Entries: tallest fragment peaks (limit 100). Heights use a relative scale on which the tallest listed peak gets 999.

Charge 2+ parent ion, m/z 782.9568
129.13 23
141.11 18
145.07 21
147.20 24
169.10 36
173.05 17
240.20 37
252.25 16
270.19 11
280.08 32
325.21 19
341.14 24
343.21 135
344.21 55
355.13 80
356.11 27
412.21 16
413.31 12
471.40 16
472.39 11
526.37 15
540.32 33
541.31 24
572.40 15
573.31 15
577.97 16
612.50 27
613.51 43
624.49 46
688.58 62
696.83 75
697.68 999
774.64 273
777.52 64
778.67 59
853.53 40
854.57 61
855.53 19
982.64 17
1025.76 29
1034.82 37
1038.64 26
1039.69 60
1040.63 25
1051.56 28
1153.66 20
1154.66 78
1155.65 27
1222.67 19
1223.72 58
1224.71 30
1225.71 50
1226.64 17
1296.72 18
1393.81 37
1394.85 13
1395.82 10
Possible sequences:
1. ATPAADGKAPLTKPVK [0.99]
Modified residues: none | Chemical formula: C70H121N19O21 | Mass error: +0.4 ppm | Backbone bonds with an ion: 9 of 15 | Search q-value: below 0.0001 | Organism: Mus musculus | Precursor neutral mass: 1563.899 Da | Residues whose order the peaks leave open: A1-T2, P3-A4, G7-K8, A9-L11, P14-V15
Identified fragments:
y3 343.21
y14^2 696.83
y8 853.53
y10 1038.64
b4 341.14
y1 147.20
y1-18 129.13
a2 145.07
y11 1153.66
b13 1222.67
y4 471.40
y5 572.40

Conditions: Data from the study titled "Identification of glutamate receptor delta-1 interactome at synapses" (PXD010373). The sample was sourced from Mus musculus. Sample details: strain: Swiss; material: brain synaptic membrane fraction; time: postnatal day 15; extract: immunoprecipitation, on-bead tryptic digest. Protease used: trypsin. Instrument: Orbitrap Fusion Lumos (fragmentation by HCD). The fragment scans are low resolution (about ±0.5 m/z).